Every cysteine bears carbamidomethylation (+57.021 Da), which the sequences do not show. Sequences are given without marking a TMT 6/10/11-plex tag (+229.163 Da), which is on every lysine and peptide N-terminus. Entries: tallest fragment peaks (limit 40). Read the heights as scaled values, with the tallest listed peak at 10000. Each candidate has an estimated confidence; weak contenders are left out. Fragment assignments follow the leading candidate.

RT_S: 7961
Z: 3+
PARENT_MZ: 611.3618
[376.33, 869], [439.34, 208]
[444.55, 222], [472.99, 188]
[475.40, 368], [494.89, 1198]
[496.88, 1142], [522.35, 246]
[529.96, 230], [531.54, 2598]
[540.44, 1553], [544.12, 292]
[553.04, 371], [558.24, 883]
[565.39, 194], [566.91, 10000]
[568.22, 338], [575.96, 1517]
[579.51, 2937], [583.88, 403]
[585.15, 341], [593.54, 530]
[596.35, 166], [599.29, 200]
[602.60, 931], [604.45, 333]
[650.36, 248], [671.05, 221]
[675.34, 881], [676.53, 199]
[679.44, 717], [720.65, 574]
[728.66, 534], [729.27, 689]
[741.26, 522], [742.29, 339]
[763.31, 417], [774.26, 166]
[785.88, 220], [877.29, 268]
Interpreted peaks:
- 376.33: y1
- 475.40: y2
- 675.34: y4
- 579.51: b9(2+)
- 679.44: b11(2+)
- 676.53: y4 M+1
Candidate sequences:
1) NM(ox)LGLLGNVAEVK	good, 90%
Precursor mass error: -0.4 ppm; Intensity explained: 17%; Cleavages seen: 3 of 12; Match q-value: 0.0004; Protein match: Protein zer-1 homolog (ZER1, Q7Z7L7); Organism: Homo sapiens; Neutral mass: 1831.064 Da

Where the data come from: Sample: Homo sapiens. Sample details: run type: fraction series; material: hiPSC-derived pancreatic endocrine cells and adult pancreatic islets (mixed in TMT pool); extract: basic pH reversed-phase peptide fraction. Proteolysis was carried out with trypsin. Fragmentation: CID; instrument: Orbitrap Fusion. Low-resolution MS/MS; allow 0.5 m/z on fragment masses.